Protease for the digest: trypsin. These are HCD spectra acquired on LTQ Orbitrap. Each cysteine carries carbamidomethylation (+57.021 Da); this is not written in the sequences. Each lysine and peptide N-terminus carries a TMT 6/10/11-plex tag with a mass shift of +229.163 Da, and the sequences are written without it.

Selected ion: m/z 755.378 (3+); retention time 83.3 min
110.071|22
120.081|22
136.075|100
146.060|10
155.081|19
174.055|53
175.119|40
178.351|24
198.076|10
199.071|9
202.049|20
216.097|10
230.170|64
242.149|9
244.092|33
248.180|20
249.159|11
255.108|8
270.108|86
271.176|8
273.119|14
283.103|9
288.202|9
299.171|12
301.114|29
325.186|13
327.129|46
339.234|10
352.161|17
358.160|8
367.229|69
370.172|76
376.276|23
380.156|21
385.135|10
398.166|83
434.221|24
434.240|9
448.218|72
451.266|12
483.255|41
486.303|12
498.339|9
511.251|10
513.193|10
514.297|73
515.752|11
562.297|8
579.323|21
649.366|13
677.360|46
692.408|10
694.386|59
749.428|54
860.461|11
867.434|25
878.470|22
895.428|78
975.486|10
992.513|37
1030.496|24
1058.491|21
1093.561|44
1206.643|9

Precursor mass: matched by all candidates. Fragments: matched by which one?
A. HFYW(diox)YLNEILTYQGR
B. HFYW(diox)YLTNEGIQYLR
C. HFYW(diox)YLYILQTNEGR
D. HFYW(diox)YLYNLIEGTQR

B
b and y ions with a match: 9 for A, 16 for B, 9 for C and 9 for D.

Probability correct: 90%
Annotation: 110.071 [imm. H], 120.081 [imm. F], 136.075 [imm. Y], 175.119 [y1], 216.097 [internal TN], 230.170 [cleaved tag], 242.149 [internal IQ], 244.092 [internal NE], 271.176 [y2-17], 283.103 [internal NEG-18], 288.202 [y2], 299.171 [internal GIQ], 301.114 [internal NEG], 339.234 [a1], 367.229 [b1], 434.240 [y3-17], 448.218 [b4(2+)], 451.266 [y3], 486.303 [a2], 514.297 [b2], 562.297 [y4-17], 579.323 [y4], 649.366 [a3], 677.360 [b3], 692.408 [y5], 749.428 [y6], 860.461 [y7-18], 867.434 [a4], 878.470 [y7], 895.428 [b4], 975.486 [y8-17], 992.513 [y8], 1030.496 [a5], 1058.491 [b5], 1093.561 [y9], 1206.643 [y10]